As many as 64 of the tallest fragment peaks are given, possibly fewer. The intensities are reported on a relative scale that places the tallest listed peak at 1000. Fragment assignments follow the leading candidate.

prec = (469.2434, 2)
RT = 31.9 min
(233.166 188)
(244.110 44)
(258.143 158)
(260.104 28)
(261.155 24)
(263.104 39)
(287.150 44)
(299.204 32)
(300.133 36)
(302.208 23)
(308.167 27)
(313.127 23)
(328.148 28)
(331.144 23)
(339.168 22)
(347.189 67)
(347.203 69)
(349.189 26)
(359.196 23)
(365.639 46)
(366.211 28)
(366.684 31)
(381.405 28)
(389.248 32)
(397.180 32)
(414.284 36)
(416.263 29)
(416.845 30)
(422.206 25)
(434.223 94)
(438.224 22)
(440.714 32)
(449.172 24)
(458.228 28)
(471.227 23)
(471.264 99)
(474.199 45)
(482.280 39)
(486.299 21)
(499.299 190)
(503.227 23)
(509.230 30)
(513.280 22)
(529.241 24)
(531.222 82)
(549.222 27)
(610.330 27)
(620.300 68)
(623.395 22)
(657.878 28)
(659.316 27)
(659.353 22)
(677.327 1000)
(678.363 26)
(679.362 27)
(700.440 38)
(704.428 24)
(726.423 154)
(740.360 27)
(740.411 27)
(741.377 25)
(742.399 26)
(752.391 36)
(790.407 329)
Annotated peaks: 347.189: y3; 434.223: y4; 620.300: y5; 677.327: y6; 339.168: y6++; 790.407: y7; 261.155: b2; 258.143: y2-H2O; 659.316: y6-H2O; 233.166: a2; 474.199: internal WSAE
Suggested sequence: FLGWSAEK
How sure: almost certain, 99%
Elemental formula: C45H64N10O12
Theoretical neutral mass: 936.4705 Da
Mass error: +1.8 ppm
Intensity explained: 51%
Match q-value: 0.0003
Organism: Brucella abortus
Precursor neutral mass: 936.472 Da
Residues whose order the peaks leave open: A6-K8

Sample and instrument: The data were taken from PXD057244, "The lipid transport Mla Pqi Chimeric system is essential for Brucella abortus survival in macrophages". Taxon: Brucella abortus. Cells lysed with DDM buffer and sonicated; avidin blocking; MpcA-StrepTag affinity purification on MagStrep XT beads; FASP tryptic digestion; LC-MS/MS on a timsTOF Pro. Cleaved with trypsin. MS/MS acquired on timsTOF Pro.